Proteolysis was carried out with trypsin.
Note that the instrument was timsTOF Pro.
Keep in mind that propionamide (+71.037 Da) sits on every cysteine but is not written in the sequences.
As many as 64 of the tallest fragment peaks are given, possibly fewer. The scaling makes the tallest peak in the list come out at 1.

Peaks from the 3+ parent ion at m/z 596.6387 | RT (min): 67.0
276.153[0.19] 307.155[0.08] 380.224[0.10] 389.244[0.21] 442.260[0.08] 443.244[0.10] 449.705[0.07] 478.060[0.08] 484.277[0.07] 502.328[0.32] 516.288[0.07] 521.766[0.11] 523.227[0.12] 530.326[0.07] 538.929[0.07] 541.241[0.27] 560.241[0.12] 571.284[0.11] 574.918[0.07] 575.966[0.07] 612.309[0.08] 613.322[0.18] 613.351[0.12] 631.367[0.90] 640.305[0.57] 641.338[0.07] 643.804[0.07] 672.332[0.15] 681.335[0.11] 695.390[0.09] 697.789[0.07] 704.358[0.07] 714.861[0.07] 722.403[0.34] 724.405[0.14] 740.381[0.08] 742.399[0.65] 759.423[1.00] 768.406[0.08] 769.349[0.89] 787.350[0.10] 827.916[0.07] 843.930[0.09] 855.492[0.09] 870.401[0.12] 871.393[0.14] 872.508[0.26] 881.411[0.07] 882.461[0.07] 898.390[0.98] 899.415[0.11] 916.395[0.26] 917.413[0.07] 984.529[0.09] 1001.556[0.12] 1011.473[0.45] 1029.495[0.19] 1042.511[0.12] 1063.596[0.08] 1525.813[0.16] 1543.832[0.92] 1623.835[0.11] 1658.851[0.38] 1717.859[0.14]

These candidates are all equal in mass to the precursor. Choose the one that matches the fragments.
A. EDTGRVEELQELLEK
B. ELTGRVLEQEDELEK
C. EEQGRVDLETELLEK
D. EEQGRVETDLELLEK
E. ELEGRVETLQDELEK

EDTGRVEELQELLEK, labeled A.

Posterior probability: 99%
Peak assignments: [(276.153, "y2+"), (389.244, "y3+"), (449.705, "b8-H2O++"), (484.277, "int(LQEL)"), (502.328, "y4+"), (541.241, "b5-H2O+"), (613.351, "y5-H2O+"), (631.367, "y5+"), (640.305, "b6-H2O+"), (643.804, "b11++"), (742.399, "y6-NH3+"), (759.423, "y6+"), (769.349, "b7-H2O+"), (787.350, "b7+"), (855.492, "y7-NH3+"), (872.508, "y7+"), (898.390, "b8-H2O+"), (916.395, "b8+"), (984.529, "y8-NH3+"), (1001.556, "y8+"), (1011.473, "b9-H2O+"), (1029.495, "b9+"), (1525.813, "y13-H2O+"), (1543.832, "y13+"), (1658.851, "y14+")]